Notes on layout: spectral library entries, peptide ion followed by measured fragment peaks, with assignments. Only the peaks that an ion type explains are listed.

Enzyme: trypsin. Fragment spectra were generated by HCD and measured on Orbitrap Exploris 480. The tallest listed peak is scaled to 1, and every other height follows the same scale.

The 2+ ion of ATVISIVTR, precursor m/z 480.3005
{145.098, 0.13} a2,{155.083, 0.09} b2-H2O,{173.094, 0.09} b2,{175.120, 0.19} y1,{254.151, 0.36} b3-H2O,{272.165, 0.06} b3,{375.236, 0.10} y3,{488.323, 0.10} y4
{575.355, 1.00} y5,{688.439, 0.68} y6,{787.512, 0.31} y7
Estimated probability: 99%